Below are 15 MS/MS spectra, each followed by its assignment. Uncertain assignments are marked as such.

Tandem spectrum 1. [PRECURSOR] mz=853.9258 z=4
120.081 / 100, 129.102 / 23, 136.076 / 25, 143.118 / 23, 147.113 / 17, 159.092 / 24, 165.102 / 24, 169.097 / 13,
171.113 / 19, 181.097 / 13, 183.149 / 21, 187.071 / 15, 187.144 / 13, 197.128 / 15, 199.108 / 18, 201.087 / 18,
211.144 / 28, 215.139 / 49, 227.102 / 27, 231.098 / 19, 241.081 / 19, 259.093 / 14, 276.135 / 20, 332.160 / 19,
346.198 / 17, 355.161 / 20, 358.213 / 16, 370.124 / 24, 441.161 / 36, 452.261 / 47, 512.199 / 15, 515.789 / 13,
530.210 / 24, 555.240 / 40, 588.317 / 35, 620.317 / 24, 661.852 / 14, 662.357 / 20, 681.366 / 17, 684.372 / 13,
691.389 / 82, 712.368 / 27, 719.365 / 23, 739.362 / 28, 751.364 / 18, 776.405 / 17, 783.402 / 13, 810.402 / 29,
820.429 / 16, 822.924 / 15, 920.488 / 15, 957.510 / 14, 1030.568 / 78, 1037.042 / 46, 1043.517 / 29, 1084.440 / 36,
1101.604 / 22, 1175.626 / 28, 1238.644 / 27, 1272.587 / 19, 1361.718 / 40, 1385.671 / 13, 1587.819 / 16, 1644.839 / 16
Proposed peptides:
1. EEEAAPAEGAELAAPLFAGPEPYAPLEPAAPAHK isolated at M+1 (90%)
Formula: C155H231N37O50
Taxon: Trichoplusia ni
Peak identities: 147.113 y1+; 452.261 y4+; 691.389 y7+; 346.198 y7++; 820.429 y8+; 1030.568 y10+; 515.789 y10++; 1101.604 y11+; 1361.718 y13+; 681.366 y13++; 1587.819 y15+; 1644.839 y16+; 822.924 y16++; 1037.042 y20++; 259.093 b2+; 530.210 b5+; 1084.440 b11+; 129.102 y1-H2O+; 241.081 b2-H2O+; 370.124 b3-H2O+; 441.161 b4-H2O+; 512.199 b5-H2O+; 231.098 a2+; 169.097 internal AP; 183.149 internal PL-CO; 187.071 internal EG; 199.108 internal PE-CO; 201.087 internal EA; 211.144 internal PL; 227.102 internal PE; 276.135 internal FAG; 332.160 internal PYA; 355.161 internal PAEG; 358.213 internal PLF; 555.240 internal PAEGAE; 120.081 imm. F; 136.076 imm. Y

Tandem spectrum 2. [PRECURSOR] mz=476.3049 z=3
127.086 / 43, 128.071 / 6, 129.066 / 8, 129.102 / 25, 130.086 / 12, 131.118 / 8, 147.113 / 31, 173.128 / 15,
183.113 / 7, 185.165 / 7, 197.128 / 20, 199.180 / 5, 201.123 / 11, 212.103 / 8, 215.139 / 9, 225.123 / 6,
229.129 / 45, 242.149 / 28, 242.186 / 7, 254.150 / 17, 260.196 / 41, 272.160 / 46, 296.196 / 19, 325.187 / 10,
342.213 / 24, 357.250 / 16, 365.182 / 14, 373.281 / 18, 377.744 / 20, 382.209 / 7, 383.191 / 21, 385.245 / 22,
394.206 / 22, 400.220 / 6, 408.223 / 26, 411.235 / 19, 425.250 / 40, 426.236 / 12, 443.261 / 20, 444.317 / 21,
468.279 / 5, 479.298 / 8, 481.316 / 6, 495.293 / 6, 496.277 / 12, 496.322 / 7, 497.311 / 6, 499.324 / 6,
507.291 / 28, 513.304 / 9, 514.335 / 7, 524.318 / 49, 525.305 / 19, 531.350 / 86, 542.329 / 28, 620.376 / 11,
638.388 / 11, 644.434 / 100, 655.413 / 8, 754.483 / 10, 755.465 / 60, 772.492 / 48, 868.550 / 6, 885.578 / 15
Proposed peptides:
1. [+43.0058]-GKITVLQLSALLK (80%)
2. GK[+43.0058]ITVLQLSALLK (5%)
Taxon: Trichoplusia ni
Peak identities under the best match: 147.113 y1+; 260.196 y2+; 373.281 y3+; 444.317 y4+; 531.350 y5+; 644.434 y6+; 772.492 y7+; 885.578 y8+; 229.129 b2+; 342.213 b3+; 443.261 b4+; 542.329 b5+; 655.413 b6+; 129.102 y1-H2O+; 130.086 y1-NH3+; 242.186 y2-H2O+; 754.483 y7-H2O+; 755.465 y7-NH3+; 377.744 y7-H2O++; 868.550 y8-NH3+; 212.103 b2-NH3+; 325.187 b3-NH3+; 425.250 b4-H2O+; 426.236 b4-NH3+; 524.318 b5-H2O+; 525.305 b5-NH3+; 638.388 b6-NH3+; 514.335 a5+; 173.128 internal TV-CO; 183.113 internal TV-H2O; 197.128 internal IT-H2O; 201.123 internal TV; 215.139 internal IT; 242.149 internal LQ; 254.150 internal LSA-H2O; 272.160 internal LSA; 385.245 internal LSAL; 400.220 internal QLSA

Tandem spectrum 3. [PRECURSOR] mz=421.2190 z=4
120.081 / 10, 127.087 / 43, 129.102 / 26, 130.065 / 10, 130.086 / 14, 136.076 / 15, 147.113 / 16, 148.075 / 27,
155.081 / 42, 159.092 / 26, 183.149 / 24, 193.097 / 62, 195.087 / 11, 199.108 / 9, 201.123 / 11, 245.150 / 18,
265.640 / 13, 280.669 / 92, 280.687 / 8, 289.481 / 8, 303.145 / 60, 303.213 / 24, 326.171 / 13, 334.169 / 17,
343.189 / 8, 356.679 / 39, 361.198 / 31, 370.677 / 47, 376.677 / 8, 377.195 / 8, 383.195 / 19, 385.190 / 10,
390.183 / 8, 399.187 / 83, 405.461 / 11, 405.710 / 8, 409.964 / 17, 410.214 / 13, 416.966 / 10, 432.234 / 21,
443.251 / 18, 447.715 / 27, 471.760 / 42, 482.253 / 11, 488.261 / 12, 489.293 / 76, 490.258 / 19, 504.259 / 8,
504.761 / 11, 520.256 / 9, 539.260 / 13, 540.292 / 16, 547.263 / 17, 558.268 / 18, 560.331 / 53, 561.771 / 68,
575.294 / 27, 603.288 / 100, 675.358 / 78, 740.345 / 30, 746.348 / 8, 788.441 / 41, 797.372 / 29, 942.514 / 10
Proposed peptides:
1. [+57.0215]-YRPEHGPLDAWRK (70%)
Peak identities: 147.113 y1+; 303.213 y2+; 489.293 y3+; 245.150 y3++; 560.331 y4+; 280.669 y4++; 675.358 y5+; 788.441 y6+; 443.251 y7++; 942.514 y8+; 471.760 y8++; 540.292 y9++; 377.195 b2+; 603.288 b4+; 740.345 b5+; 370.677 b5++; 797.372 b6+; 399.187 b6++; 447.715 b7++; 504.259 b8++; 561.771 b9++; 129.102 y1-H2O+; 130.086 y1-NH3+; 390.183 b6-H2O++; 193.097 a1+; 575.294 a4+; 416.966 prec-NH3++++; 127.087 internal GP-CO; 155.081 internal GP; 195.087 internal HG; 326.171 internal PLD; 343.189 internal WR; 383.195 internal GPLD; 136.076 imm. Y; 159.092 imm. W

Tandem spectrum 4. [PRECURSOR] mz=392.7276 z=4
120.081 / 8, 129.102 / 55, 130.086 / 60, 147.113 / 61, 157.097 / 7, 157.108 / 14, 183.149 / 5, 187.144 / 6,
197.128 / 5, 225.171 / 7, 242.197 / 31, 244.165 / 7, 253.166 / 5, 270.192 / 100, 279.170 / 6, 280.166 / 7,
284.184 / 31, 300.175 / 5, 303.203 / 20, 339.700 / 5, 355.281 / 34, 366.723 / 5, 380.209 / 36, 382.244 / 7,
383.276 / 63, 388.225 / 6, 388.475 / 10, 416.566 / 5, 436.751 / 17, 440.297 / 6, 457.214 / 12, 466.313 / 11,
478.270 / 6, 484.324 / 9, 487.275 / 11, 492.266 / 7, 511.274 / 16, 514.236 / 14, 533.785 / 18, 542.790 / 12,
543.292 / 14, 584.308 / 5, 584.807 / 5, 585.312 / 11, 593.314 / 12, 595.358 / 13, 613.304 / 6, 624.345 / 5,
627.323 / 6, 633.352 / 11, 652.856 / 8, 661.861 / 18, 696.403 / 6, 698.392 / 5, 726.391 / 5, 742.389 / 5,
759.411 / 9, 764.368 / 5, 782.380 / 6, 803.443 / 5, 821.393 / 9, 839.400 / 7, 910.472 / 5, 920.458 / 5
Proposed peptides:
1. RLLTE[-18.0106]TLGRQDGVK (60%)
2. RLLTET[-18.0106]LGRQDGVK (25%)
Taxon: Trichoplusia ni
Peak identities under the best match: 147.113 y1+; 303.203 y3+; 759.411 y7+; 380.209 y7++; 436.751 y8++; 487.275 y9++; 542.790 y10++; 593.314 y11++; 270.192 b2+; 383.276 b3+; 484.324 b4+; 595.358 b5+; 696.403 b6+; 633.352 b11++; 661.861 b12++; 129.102 y1-H2O+; 130.086 y1-NH3+; 742.389 y7-NH3+; 478.270 y9-H2O++; 533.785 y10-H2O++; 584.308 y11-H2O++; 584.807 y11-NH3++; 253.166 b2-NH3+; 466.313 b4-H2O+; 339.700 b6-H2O++; 624.345 b11-H2O++; 652.856 b12-H2O++; 242.197 a2+; 355.281 a3+; 388.225 prec-H2O++++; 388.475 prec-NH3++++; 157.097 internal GV; 457.214 internal GRQD; 543.292 y10++ M+1

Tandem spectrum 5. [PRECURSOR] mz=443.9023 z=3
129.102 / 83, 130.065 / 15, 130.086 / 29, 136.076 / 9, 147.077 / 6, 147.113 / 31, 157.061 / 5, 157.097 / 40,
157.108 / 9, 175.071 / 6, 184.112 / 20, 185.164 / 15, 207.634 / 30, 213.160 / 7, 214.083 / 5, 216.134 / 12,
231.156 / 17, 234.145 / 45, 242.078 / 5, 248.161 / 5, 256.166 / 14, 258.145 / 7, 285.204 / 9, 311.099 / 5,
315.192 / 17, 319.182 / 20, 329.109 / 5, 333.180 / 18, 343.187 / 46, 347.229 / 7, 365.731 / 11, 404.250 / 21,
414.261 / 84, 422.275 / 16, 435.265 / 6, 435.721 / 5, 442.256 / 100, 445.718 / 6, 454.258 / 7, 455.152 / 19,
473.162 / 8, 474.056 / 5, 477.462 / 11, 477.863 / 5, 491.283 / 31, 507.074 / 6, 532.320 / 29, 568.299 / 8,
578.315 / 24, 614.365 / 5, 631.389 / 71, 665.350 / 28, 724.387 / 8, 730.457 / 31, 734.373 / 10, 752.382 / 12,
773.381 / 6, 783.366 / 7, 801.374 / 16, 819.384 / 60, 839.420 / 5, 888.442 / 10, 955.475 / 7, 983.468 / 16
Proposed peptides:
1. RWVPS[-18.0106]GSSSGLSK (65%)
2. RWVPSGS[-18.0106]SSGLSK (20%)
Taxon: Trichoplusia ni
Peak identities under the best match: 147.113 y1+; 234.145 y2+; 347.229 y3+; 404.250 y4+; 491.283 y5+; 578.315 y6+; 888.442 y10+; 343.187 b2+; 442.256 b3+; 665.350 b6+; 333.180 b6++; 752.382 b7+; 839.420 b8+; 983.468 b10+; 129.102 y1-H2O+; 130.086 y1-NH3+; 216.134 y2-H2O+; 773.381 y9-H2O+; 435.721 y10-H2O++; 734.373 b7-H2O+; 315.192 a2+; 414.261 a3+; 724.387 a7+; 955.475 a10+; 147.077 internal SS-CO; 157.061 internal SS-H2O; 175.071 internal SS; 214.083 internal S[-18.0106]GS; 258.145 internal SGL

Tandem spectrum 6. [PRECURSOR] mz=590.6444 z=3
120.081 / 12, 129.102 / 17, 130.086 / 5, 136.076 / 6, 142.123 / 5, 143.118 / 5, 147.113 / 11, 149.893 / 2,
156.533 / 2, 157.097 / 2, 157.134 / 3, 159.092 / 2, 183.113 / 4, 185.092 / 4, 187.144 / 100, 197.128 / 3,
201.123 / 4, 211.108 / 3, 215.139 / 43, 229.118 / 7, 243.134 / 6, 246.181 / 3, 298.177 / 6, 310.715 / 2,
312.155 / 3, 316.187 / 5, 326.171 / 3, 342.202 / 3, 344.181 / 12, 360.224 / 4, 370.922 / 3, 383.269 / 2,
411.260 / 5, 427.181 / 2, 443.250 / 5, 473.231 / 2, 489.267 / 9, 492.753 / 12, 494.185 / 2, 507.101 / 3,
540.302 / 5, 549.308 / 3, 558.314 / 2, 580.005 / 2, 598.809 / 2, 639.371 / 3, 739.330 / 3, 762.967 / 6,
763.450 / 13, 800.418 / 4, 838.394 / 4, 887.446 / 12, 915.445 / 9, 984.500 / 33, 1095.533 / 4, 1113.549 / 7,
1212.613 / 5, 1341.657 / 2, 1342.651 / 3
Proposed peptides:
1. TITLEVEPSDT[-18.0106]IENVK (45%)
2. TITLEVEPSD[-18.0106]TIENVK (35%)
3. TITLEVEPS[-18.0106]DTIENVK (10%)
Peak identities under the best match: 147.113 y1+; 246.181 y2+; 360.224 y3+; 489.267 y4+; 800.418 y7+; 887.446 y8+; 984.500 y9+; 492.753 y9++; 1113.549 y10+; 1212.613 y11+; 1341.657 y12+; 215.139 b2+; 316.187 b3+; 558.314 b5+; 129.102 y1-H2O+; 130.086 y1-NH3+; 1095.533 y10-H2O+; 197.128 b2-H2O+; 298.177 b3-H2O+; 411.260 b4-H2O+; 540.302 b5-H2O+; 639.371 b6-H2O+; 187.144 a2+; 157.097 internal PS-CO; 185.092 internal PS; 201.123 internal EV-CO; 211.108 internal EV-H2O; 229.118 internal EV; 243.134 internal LE; 312.155 internal DT[-18.0106]I; 326.171 internal VEP; 342.202 internal LEV; 344.181 internal TLE; 443.250 internal TLEV; 1342.651 y12+ M+1

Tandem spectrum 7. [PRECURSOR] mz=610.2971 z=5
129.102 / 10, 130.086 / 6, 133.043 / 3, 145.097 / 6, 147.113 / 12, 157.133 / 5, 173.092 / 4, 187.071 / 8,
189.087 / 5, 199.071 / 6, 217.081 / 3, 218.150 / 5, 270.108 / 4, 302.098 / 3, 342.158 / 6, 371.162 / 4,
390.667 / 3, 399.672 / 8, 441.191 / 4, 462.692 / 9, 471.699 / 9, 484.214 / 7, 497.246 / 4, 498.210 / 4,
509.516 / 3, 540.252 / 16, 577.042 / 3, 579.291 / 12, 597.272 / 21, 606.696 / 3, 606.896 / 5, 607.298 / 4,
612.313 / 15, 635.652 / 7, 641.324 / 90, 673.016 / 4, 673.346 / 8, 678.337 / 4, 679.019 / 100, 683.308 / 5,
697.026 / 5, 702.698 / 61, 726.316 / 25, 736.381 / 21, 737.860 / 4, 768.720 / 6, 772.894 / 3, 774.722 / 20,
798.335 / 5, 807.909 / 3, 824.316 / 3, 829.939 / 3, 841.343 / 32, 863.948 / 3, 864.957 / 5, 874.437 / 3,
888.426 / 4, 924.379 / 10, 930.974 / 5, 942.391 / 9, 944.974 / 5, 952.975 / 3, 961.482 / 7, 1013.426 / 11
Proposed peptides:
1. [+43.0058]-GPRGEGEDTALSVSHRPHRC[+57.0215]TVLNC[+57.0215]AK (35%)
Peak identities: 147.113 y1+; 218.150 y2+; 678.337 y11++; 579.291 y14+++; 612.313 y15+++; 961.482 y16++; 641.324 y16+++; 679.019 y17+++; 702.698 y18+++; 736.381 y19+++; 774.722 y20+++; 540.252 b5+; 597.272 b6+; 726.316 b7+; 841.343 b8+; 942.391 b9+; 471.699 b9++; 1013.426 b10+; 129.102 y1-H2O+; 130.086 y1-NH3+; 952.975 y16-NH3++; 824.316 b8-NH3+; 924.379 b9-H2O+; 462.692 b9-H2O++; 498.210 b10-H2O++; 606.696 prec-H2O^5; 606.896 prec-NH3^5; 145.097 internal TA-CO; 173.092 internal TA; 187.071 internal GE; 189.087 internal DT-CO; 199.071 internal DT-H2O; 217.081 internal DT; 302.098 internal GED; 497.246 internal PRGEG; 133.043 imm. C(cam)

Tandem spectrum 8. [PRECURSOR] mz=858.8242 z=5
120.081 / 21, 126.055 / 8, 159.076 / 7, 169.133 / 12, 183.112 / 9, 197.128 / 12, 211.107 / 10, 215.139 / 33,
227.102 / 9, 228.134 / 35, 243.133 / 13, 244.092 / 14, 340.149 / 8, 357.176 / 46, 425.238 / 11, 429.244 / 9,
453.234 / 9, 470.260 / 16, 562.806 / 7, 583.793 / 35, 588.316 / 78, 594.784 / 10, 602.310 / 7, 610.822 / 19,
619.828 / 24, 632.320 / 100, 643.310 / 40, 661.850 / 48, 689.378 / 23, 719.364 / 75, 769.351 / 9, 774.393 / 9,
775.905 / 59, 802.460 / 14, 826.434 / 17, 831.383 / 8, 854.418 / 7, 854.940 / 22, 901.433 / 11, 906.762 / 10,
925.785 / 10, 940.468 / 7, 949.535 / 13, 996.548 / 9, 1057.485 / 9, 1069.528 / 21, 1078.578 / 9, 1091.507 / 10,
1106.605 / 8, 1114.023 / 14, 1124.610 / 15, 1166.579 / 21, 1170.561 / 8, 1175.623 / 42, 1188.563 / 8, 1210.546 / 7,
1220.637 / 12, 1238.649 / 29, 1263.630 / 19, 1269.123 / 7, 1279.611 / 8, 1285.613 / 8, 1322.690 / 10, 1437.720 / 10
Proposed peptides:
1. LNELLETSNFQNRDLSDVHQDLNIPVPPPASAANEPNAK and a sodium ion in place of a proton (+21.982 Da), position not fixed by the fragments (40%)
Peak identities: 429.244 y4+; 901.433 y9+; 1069.528 y11+; 1166.579 y12+; 583.793 y12++; 1263.630 y13+; 632.320 y13++; 228.134 b2+; 357.176 b3+; 470.260 b4+; 1188.563 b20++; 906.762 b23+++; 211.107 b2-NH3+; 340.149 b3-NH3+; 453.234 b4-NH3+; 120.081 imm. F

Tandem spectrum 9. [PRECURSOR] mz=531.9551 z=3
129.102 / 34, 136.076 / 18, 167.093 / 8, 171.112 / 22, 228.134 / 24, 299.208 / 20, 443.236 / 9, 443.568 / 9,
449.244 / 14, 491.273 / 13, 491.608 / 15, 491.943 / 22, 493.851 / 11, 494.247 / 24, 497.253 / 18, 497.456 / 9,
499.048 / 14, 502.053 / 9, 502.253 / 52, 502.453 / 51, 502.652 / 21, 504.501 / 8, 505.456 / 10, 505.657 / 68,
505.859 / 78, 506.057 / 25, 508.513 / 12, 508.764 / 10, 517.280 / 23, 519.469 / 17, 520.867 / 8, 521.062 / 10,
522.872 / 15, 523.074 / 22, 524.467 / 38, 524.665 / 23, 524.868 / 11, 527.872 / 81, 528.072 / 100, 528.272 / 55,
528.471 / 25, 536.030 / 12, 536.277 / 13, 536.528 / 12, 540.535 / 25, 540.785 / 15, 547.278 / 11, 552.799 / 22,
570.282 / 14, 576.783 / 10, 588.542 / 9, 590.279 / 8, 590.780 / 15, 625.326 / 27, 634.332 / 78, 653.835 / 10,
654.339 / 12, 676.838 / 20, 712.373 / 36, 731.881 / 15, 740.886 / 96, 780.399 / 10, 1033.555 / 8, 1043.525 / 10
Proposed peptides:
1. LGGVYAPRPSTGPH[+57.0215]K (65%)
Peak identities: 780.399 y7+; 1033.555 y9+; 517.280 y9++; 552.799 y10++; 634.332 y11++; 712.373 y13++; 740.886 y14++; 171.112 b2+; 228.134 b3+; 129.102 y1-H2O+; 508.764 y9-NH3++; 625.326 y11-H2O++; 731.881 y14-H2O++; 136.076 imm. Y

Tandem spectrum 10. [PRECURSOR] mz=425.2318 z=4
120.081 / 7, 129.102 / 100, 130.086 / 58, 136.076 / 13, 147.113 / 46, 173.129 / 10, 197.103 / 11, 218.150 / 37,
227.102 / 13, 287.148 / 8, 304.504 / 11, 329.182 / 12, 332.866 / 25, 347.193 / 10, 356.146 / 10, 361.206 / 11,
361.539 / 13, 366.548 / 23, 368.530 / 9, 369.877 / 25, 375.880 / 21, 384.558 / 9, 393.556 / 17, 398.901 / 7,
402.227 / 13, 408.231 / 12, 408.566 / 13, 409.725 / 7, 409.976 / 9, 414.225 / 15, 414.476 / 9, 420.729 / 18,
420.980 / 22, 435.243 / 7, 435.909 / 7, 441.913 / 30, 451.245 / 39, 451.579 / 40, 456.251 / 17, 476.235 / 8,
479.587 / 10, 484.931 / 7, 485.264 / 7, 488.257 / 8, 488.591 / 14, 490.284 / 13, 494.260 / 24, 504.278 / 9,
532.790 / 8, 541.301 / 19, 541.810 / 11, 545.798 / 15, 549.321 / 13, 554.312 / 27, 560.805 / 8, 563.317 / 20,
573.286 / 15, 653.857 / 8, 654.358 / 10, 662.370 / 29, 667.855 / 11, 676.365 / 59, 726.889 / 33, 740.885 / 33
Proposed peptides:
1. GRFTVH[+57.0215]RITPEEAK (35%)
Peak identities: 147.113 y1+; 218.150 y2+; 347.193 y3+; 476.235 y4+; 573.286 y5+; 287.148 y5++; 456.251 b7++; 304.504 b7+++; 563.317 b9++; 375.880 b9+++; 408.231 b10+++; 676.365 b11++; 451.245 b11+++; 740.885 b12++; 494.260 b12+++; 129.102 y1-H2O+; 130.086 y1-NH3+; 329.182 y3-H2O+; 197.103 b2-NH3+; 504.278 b8-NH3++; 554.312 b9-H2O++; 667.855 b11-NH3++; 420.729 prec-H2O++++; 420.980 prec-NH3++++; 227.102 internal PE; 356.146 internal PEE; 120.081 imm. F; 408.566 b10+++ M+1; 451.579 b11+++ M+1

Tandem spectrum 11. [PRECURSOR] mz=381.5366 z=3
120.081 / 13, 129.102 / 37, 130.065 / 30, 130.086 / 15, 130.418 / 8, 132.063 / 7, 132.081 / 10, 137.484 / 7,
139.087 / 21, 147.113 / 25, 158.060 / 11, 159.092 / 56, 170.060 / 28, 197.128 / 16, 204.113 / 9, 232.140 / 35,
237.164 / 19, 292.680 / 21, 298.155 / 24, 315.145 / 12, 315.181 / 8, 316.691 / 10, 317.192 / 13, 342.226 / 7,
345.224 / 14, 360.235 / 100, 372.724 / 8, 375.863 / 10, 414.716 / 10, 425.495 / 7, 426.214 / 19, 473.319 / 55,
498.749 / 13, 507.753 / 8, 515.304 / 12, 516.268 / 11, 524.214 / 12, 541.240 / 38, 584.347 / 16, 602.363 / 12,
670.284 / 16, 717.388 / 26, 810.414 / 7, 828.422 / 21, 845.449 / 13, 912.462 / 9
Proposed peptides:
1. KWQ[-17.0265]DELGRK (75%)
Peak identities: 147.113 y1+; 360.235 y3+; 473.319 y4+; 237.164 y4++; 602.363 y5+; 717.388 y6+; 828.422 y7+; 414.716 y7++; 507.753 y8++; 315.181 b2+; 426.214 b3+; 541.240 b4+; 670.284 b5+; 498.749 b8++; 129.102 y1-H2O+; 130.086 y1-NH3+; 342.226 y3-H2O+; 584.347 y5-H2O+; 292.680 y5-H2O++; 810.414 y7-H2O+; 298.155 b2-NH3+; 524.214 b4-NH3+; 375.863 prec-NH3+++; 159.092 imm. W

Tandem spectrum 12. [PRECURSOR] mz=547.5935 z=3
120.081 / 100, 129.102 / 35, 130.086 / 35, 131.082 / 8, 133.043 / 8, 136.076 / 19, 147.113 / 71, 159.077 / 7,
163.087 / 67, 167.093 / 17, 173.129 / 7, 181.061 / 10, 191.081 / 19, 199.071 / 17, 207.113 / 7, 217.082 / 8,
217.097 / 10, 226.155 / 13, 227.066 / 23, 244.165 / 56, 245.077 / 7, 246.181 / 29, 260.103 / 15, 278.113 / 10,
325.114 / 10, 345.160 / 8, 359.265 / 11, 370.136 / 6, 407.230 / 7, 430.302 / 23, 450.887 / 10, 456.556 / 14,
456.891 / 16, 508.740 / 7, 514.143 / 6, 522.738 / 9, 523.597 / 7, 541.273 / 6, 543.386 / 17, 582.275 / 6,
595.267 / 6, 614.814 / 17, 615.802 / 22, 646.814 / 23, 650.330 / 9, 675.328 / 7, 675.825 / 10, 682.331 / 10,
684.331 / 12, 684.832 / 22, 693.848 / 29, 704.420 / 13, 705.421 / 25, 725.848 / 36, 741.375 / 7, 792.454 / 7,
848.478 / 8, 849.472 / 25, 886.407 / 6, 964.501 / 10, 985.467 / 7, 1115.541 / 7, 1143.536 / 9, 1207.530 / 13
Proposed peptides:
1. [+43.0058]-FSAPRHGSM[+15.9949]GFYPK (35%)
Peak identities: 147.113 y1+; 244.165 y2+; 407.230 y3+; 646.814 y11++; 682.331 y12++; 725.848 y13++; 191.081 b1+; 278.113 b2+; 129.102 y1-H2O+; 130.086 y1-NH3+; 226.155 y2-H2O+; 614.814 y11-CH4SO++; 650.330 y12-CH4SO++; 693.848 y13-CH4SO++; 260.103 b2-H2O+; 163.087 a1+; 131.082 internal SA-CO; 159.077 internal SA; 120.081 imm. F; 136.076 imm. Y

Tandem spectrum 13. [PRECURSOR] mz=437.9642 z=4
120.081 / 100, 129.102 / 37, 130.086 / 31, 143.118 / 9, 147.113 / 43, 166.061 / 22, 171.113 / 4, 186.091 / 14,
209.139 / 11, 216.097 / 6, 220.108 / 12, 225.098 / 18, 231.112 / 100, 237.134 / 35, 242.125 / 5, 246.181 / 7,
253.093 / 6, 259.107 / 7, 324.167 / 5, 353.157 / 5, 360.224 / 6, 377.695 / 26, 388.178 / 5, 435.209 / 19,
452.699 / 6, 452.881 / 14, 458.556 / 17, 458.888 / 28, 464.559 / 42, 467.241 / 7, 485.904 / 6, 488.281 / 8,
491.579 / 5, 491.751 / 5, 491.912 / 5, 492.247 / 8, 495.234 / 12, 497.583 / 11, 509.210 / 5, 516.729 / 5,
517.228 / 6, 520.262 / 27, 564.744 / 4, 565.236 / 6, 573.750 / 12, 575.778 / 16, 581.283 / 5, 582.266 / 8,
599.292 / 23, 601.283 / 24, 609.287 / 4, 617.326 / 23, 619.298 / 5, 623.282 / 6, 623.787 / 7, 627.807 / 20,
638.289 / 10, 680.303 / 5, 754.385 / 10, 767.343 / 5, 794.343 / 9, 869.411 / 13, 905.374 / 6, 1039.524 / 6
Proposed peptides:
1. [-18.0106]-EFVHSQGLDHEQNVK (75%)
Peak identities: 147.113 y1+; 246.181 y2+; 360.224 y3+; 488.281 y4+; 617.326 y5+; 754.385 y6+; 377.695 y6++; 869.411 y7+; 435.209 y7++; 491.751 y8++; 1039.524 y9+; 520.262 y9++; 627.807 y11++; 464.559 y12+++; 497.583 y13+++; 259.107 b2+; 495.234 b4+; 582.266 b5+; 767.343 b7+; 129.102 y1-H2O+; 130.086 y1-NH3+; 575.778 y10-NH3++; 619.298 y11-NH3++; 231.112 a2+; 467.241 a4+; 143.118 internal GL-CO; 171.113 internal GL; 209.139 internal VH-CO; 216.097 internal SQ; 225.098 internal HS; 237.134 internal VH; 253.093 internal DH; 324.167 internal VHS; 353.157 internal HSQ; 509.210 internal HEQN; 120.081 imm. F

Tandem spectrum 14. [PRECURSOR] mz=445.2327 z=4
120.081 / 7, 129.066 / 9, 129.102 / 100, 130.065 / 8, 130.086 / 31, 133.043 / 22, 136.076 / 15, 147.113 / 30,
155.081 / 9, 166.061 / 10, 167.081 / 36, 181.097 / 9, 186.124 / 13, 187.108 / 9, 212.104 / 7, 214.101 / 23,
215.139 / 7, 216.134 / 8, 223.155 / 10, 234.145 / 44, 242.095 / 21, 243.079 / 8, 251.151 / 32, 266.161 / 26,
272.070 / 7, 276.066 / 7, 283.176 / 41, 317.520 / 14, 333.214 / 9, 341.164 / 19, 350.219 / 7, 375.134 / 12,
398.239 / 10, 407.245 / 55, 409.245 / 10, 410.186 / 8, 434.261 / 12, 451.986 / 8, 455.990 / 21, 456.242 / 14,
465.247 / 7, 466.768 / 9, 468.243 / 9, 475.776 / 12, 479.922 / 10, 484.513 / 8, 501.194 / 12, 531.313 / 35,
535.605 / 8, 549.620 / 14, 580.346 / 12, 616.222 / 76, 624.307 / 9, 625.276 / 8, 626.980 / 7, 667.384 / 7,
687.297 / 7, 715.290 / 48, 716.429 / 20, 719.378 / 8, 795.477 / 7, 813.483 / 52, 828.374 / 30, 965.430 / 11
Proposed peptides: no peptide assigned

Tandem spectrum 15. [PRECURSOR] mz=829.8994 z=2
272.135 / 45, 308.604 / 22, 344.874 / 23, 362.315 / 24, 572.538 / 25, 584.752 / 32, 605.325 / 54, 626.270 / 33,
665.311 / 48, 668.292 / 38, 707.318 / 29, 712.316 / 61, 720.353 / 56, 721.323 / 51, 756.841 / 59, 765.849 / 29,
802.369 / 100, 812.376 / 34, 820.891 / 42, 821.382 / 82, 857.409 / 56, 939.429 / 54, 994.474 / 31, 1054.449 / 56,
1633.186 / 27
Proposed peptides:
1. RDQQHHHN[+0.9840]NTTAAK (85%)
Formula: C66H103N27O24
Taxon: Trichoplusia ni
Peak identities: 605.325 y6+; 720.353 y7+; 857.409 y8+; 994.474 y9+; 272.135 b2+; 665.311 b5+; 802.369 b6+; 939.429 b7+; 1054.449 b8+; 584.752 b9++; 721.323 b12++; 756.841 b13++; 626.270 b10-H2O++; 712.316 b12-H2O++; 820.891 prec-H2O++; 821.382 prec-NH3++

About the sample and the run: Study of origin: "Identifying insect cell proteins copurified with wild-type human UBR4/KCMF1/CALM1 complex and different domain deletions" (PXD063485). Source organism: Trichoplusia ni. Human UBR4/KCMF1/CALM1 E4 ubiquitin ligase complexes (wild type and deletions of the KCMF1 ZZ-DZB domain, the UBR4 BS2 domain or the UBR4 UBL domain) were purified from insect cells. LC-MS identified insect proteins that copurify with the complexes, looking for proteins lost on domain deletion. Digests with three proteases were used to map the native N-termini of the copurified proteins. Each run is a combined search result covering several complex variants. The digestion used trypsin. The fragmentation method was HCD, and the measurements were made on Orbitrap Exploris 480.